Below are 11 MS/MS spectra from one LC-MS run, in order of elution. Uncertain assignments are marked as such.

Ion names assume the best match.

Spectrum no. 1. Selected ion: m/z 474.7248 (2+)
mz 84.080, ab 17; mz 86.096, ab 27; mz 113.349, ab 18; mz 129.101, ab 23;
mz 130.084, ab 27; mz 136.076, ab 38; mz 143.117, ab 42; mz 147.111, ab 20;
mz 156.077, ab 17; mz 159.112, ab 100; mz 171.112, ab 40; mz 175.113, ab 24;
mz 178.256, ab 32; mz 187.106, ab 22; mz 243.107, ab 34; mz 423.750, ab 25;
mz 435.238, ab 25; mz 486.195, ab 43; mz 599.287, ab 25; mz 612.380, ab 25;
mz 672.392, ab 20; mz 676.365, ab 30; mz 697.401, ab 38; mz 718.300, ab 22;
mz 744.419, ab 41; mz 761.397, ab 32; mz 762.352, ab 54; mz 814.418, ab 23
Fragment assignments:
  156.08 y1 +H
  243.11 y2 +S
  486.20 y4 +DQ
  599.29 y5 +I
  762.35 y6 +Y
  187.11 b2 +SV
  159.11 a2
  86.10 immonium L/I
  136.08 immonium Y
Candidates, best first: {"SVYIDQSH": "99%"}
PTMs: none
Molecular formula: C41H61N11O15
Theoretical neutral mass: 947.4349 Da
Bonds covered: 5 of 7
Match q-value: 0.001
Neutral mass: 947.435 Da
Stretches of unproven order: S1-V2, D5-Q6

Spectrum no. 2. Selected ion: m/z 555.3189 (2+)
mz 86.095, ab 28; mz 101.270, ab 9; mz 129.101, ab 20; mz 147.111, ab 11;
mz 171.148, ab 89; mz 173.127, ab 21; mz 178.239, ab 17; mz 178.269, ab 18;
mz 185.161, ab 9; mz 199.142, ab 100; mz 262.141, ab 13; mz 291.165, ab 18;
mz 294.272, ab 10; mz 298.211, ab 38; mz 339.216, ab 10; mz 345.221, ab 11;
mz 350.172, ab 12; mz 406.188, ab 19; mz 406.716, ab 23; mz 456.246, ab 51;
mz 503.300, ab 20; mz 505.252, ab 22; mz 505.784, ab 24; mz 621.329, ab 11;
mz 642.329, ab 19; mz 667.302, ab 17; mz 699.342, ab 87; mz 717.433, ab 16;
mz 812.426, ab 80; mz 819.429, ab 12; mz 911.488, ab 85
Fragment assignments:
  147.11 y1 +K
  291.17 y3 +SG
  406.19 y4 +D
  505.25 y5 +V
  642.33 y6 +H
  699.34 y7 +G
  350.17 y7++
  812.43 y8 +I
  406.72 y8++
  911.49 y9 +V
  456.25 y9++
  505.78 y10++ +V
  199.14 b2 +VV
  298.21 b3 +V
  129.10 y1-H2O
  171.15 a2
  86.10 immonium L/I
Candidates, best first: {"VVVIGHVDSGK": "99%"}
PTMs: none
Molecular formula: C49H84N14O15
Theoretical neutral mass: 1108.6241 Da
Bonds covered: 9 of 10
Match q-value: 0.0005
Neutral mass: 1108.623 Da
Stretches of unproven order: S9-G10

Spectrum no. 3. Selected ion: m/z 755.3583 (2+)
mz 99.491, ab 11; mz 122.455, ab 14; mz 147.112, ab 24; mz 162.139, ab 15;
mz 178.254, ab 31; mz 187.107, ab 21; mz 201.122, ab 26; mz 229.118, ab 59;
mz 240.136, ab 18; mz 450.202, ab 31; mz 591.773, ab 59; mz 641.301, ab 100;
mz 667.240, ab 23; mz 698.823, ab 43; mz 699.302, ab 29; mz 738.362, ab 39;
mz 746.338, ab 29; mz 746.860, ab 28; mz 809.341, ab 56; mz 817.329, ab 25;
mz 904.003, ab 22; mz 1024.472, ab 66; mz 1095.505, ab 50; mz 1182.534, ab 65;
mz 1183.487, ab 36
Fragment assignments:
  147.11 y1 +K
  450.20 y3 +C[+71.0371]E
  809.34 y6 +TEE
  1024.47 y8 +SK
  1095.51 y9 +A
  1182.53 y10 +S
  591.77 y10++
  641.30 y11++ +V
  698.82 y12++ +D
  229.12 b2 +LD
  201.12 a2
  746.86 p-NH3++
  187.11 int(VS)
Candidates, best first: {"LDVSASKTEEC[+71.0371]EK": "90%"}
Neutral mass: 1508.702 Da

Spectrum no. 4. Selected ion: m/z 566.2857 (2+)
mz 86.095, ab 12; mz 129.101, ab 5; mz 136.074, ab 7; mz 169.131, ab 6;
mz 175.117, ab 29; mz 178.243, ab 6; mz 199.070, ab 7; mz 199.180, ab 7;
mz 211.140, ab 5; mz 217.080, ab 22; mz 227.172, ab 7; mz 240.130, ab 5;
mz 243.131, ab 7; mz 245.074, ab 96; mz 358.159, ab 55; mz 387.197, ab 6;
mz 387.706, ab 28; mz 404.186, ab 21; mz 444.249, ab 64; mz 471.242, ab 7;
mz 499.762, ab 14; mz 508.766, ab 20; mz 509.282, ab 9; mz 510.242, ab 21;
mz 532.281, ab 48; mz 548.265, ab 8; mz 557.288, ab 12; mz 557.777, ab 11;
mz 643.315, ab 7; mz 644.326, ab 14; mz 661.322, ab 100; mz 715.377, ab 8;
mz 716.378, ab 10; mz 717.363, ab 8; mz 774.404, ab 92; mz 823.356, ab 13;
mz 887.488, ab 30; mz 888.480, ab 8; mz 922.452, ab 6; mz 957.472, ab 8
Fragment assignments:
  175.12 y1 +R
  404.19 y3 +ND
  532.28 y4 +K
  661.32 y5 +E
  774.40 y6 +L
  387.71 y6++
  887.49 y7 +L
  444.25 y7++
  508.77 y8++ +E
  245.07 b2 +DE
  358.16 b3 +L
  471.24 b4 +L
  643.32 y5-H2O
  499.76 y8-H2O++
  217.08 a2
  199.18 int(LL-CO)
  227.17 int(LL)
  243.13 int(EL)
  86.10 immonium L/I
Candidates, best first: {"DELLEKNDR": "99%"}
PTMs: none
Molecular formula: C46H78N14O19
Theoretical neutral mass: 1130.5568 Da
Bonds covered: 7 of 8
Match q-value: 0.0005
Neutral mass: 1130.557 Da
Stretches of unproven order: N7-D8

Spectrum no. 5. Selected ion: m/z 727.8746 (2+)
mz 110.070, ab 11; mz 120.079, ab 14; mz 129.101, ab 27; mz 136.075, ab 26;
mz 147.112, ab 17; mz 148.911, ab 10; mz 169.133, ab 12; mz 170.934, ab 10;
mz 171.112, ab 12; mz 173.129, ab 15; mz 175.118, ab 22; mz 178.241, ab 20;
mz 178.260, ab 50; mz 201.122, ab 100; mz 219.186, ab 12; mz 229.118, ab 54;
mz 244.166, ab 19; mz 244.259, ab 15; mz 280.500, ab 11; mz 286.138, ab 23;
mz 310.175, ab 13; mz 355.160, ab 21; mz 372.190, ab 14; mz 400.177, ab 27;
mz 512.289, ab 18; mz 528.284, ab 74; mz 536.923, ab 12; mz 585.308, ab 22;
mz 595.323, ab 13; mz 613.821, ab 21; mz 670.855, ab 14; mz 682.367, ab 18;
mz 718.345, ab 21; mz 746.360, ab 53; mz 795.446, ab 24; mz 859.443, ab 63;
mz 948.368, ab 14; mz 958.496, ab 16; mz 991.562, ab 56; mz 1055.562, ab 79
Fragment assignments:
  175.12 y1 +R
  512.29 y4 +HSI
  746.36 y6 +SM[+15.9949]
  859.44 y7 +L
  1055.56 y9 +PV
  528.28 y9++
  585.31 y10++ +N
  613.82 y11++ +G
  229.12 b2 +DL
  286.14 b3 +G
  400.18 b4 +N
  795.45 y7-CH4SO
  991.56 y9-CH4SO
  201.12 a2
  171.11 int(LG)
  110.07 immonium H
Candidates, best first: {"DLGNPVLSM[+15.9949]HSIR": "99%"}
PTMs: oxidation on M9
Molecular formula: C61H103N19O20S
Theoretical neutral mass: 1453.7347 Da
Bonds covered: 7 of 12
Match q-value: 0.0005
Neutral mass: 1453.735 Da
Stretches of unproven order: D1-L2, P5-V6, S8-M9, H10-I12

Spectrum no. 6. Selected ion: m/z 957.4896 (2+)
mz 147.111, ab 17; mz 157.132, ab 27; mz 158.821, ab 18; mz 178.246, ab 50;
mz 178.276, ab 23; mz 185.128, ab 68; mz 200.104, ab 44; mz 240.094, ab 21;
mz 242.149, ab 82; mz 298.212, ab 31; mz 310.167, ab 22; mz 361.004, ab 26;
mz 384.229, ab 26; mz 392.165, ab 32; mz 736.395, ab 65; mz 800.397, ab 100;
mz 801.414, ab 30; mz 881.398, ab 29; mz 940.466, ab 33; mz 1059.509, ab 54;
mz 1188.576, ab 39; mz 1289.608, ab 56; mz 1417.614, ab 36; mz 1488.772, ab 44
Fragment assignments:
  147.11 y1 +K
  800.40 y6
  1059.51 y9 +TGT
  1188.58 y10 +E
  1289.61 y11 +T
  185.13 b2 +AI
  298.21 b3 +L
  736.40 y6-CH4SO
  940.47 y8-H2O
  157.13 a2
  200.10 int(QA)
  242.15 int(LQ)
  392.17 int(PFM[+15.9949])
Candidates, best first: {"AILQAQTETGTPFM[+15.9949]VYK": "90%"}
PTMs: oxidation on M14
Molecular formula: C86H136N20O27S
Theoretical neutral mass: 1912.9605 Da
Bonds covered: 7 of 16
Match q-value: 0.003
Neutral mass: 1912.965 Da
Stretches of unproven order: A1-I2, Q4-Q6, T9-T11, P12-Y16

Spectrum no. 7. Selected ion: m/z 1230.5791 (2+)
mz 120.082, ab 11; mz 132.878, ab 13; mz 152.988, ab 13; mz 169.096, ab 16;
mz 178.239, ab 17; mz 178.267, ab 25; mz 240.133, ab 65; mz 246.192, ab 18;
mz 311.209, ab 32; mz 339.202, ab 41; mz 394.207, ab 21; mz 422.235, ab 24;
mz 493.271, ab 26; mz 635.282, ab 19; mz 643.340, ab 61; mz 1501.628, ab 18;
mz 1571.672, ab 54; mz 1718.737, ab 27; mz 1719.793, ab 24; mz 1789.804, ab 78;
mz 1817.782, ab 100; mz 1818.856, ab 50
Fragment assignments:
  643.34 y7
  1571.67 b15
  1718.74 b16 +F
  1817.78 b17 +V
  240.13 int(PAA)
  339.20 int(VPAA)
  120.08 immonium F
Candidates, best first: {"RPSYMPSSASYAASDFVPAAVTAN": "60%", "another sequence or form": "40%"}
Neutral mass: 2459.144 Da

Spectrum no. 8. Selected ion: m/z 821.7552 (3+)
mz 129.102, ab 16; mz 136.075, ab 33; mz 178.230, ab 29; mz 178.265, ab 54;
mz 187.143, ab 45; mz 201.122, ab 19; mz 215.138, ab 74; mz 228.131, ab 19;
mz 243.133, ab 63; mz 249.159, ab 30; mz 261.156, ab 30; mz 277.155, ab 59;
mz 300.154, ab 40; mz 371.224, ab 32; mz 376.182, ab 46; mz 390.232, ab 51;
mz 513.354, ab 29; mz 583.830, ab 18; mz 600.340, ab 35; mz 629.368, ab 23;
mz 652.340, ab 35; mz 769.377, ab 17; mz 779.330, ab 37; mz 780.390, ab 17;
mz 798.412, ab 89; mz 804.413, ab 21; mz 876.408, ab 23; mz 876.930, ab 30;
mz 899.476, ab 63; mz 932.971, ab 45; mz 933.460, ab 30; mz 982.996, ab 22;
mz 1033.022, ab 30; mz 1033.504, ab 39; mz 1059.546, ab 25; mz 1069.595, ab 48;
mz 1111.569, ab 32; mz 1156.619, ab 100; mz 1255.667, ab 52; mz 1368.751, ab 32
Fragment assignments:
  261.16 y3 +GGK
  376.18 y4 +N[+0.9840]
  652.34 y6 +YI
  876.41 y16++
  932.97 y17++ +L
  1033.02 y19++ +TV
  243.13 b2 +LE
  300.15 b3 +G
  129.10 y1-H2O
  215.14 a2
  136.08 immonium Y
Candidates, best first: {"LEGVTVLGDDVEVKDEIYIN[+0.9840]GGK": "90%"}
PTMs: deamidation on N20
Molecular formula: C108H175N25O40
Theoretical neutral mass: 2462.2428 Da
Bonds covered: 8 of 22
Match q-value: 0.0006
Neutral mass: 2462.244 Da
Stretches of unproven order: L1-E2, T5-V6, G8-I17, Y18-I19, G21-K23

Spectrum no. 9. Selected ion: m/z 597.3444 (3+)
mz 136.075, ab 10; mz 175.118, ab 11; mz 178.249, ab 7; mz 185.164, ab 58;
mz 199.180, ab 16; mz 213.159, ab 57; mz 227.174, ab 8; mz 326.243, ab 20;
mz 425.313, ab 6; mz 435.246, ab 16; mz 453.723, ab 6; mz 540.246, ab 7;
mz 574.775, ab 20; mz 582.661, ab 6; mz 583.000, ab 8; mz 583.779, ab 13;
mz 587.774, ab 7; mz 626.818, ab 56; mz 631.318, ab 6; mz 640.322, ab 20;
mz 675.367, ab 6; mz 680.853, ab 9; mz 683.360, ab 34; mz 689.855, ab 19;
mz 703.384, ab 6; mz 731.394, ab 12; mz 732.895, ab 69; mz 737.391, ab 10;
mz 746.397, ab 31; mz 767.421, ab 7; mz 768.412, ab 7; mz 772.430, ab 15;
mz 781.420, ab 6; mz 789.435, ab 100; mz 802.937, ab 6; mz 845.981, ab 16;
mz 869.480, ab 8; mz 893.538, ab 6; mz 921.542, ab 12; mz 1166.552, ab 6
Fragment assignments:
  175.12 y1 +R
  921.54 y7
  683.36 y13++
  732.90 y14++ +V
  789.44 y15++ +L
  213.16 b2 +LV
  326.24 b3 +L
  425.31 b4 +V
  869.48 b10
  185.16 a2
Candidates, best first: {"LVLVGDGGTGKTTFVK[+42.0106]R": "20%", "LVLVGDGGTGK[+42.0106]TTFVKR": "15%", "another sequence or form": "65%"}
Neutral mass: 1789.011 Da

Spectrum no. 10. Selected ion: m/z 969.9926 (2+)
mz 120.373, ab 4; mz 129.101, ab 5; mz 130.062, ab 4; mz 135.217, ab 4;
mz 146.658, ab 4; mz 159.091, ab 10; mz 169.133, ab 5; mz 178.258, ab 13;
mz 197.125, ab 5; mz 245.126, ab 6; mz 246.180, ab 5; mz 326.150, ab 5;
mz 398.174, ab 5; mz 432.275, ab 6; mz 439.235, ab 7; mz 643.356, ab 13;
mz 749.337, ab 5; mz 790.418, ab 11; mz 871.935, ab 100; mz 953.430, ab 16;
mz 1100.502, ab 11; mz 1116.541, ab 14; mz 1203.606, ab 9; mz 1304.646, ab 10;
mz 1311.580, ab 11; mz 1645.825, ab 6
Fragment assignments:
  246.18 y2 +VK
  643.36 y5 +PNW
  790.42 y6 +F
  1116.54 y9 +PND
  1304.65 y11 +TS
  1645.83 y14 +PML
  871.94 y15++ +P
  197.13 b2 +PV
  129.10 y1-H2O
  169.13 a2
  245.13 int(FP)
  326.15 int(PPM)
  439.24 int(PPML)
  159.09 immonium W
Candidates, best first: {"PVPPMLTSPNDFPNWVK": "90%"}
PTMs: none
Molecular formula: C91H135N21O24S
Theoretical neutral mass: 1937.9710 Da
Bonds covered: 7 of 16
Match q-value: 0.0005
Neutral mass: 1937.971 Da
Stretches of unproven order: P1-V2, P4-L6, T7-S8, P9-D11, P13-W15, V16-K17

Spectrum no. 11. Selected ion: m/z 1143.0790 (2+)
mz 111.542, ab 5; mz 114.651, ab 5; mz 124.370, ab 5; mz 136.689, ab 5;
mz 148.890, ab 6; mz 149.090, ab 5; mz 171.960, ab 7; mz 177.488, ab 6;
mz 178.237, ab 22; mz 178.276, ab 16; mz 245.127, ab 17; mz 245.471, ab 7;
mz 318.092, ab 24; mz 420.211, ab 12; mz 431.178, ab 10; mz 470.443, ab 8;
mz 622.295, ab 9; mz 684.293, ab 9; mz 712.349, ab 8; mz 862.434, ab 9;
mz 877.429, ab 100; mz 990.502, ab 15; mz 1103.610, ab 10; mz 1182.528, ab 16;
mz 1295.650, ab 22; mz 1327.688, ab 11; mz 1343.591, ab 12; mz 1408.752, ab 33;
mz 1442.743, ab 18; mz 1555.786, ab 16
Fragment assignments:
  420.21 y4
  622.30 y6 +TT
  877.43 y9 +PSA
  990.50 y10 +I
  1103.61 y11 +L
  1327.69 y13 +SH
  1555.79 y15 +LD
  318.09 b3 +SDD
  431.18 b4 +I
  1295.65 b12
  1408.75 b13 +I
  862.43 y17-H2O++
  712.35 b7-H2O
Candidates, best first: {"SDDILSVLDSHLIPSATTGESK": "90%"}
PTMs: none
Molecular formula: C97H161N25O38
Theoretical neutral mass: 2284.1434 Da
Bonds covered: 9 of 21
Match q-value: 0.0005
Neutral mass: 2284.143 Da
Stretches of unproven order: S1-D3, L5-V7, L8-D9, S10-H11, P14-A16, G19-K22

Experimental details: Sample details: organism: Saccharomyces cerevisiae. Protein digestion was performed with trypsin. The fragmentation method was HCD.